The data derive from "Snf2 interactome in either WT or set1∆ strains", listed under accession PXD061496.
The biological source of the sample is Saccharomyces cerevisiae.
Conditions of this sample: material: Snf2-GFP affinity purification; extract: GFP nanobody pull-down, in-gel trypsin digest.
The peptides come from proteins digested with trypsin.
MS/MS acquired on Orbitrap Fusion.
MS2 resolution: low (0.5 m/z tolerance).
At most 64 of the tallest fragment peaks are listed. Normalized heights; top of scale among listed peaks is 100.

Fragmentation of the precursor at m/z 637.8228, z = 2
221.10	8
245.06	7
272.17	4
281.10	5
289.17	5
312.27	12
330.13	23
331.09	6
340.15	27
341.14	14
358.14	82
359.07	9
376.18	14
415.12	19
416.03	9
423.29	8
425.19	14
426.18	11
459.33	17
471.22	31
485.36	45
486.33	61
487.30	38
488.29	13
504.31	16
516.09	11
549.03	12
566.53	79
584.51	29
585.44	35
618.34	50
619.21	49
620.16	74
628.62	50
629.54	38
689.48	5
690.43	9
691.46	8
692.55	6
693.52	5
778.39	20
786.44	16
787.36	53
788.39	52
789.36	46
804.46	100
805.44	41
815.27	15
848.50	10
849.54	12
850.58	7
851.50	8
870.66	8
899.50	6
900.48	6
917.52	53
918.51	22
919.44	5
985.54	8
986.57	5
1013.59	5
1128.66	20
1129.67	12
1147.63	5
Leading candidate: [Formyl]-DTLLWNKNDK, 0.65; DT[Formyl]LLWNKNDK, 0.15
Neutral mass: 1273.631 Da
Labelled peaks for the leading candidate: 245.06 (b2), 330.13 (a3), 340.15 (b3-H2O), 358.14 (b3), 359.07 (b3 M+1), 376.18 (y3), 459.33 (y7++), 471.22 (b4), 486.33 (y4-H2O), 504.31 (y4), 516.09 (y8++), 566.53 (y9++), 618.34 (y5), 628.62 (p-H2O++), 786.44 (y6-H2O), 804.46 (y6), 805.44 (y6 M+1), 900.48 (y7-NH3), 917.52 (y7), 918.51 (y7 M+1), 985.54 (a8), 1128.66 (b9), 1129.67 (b9 M+1)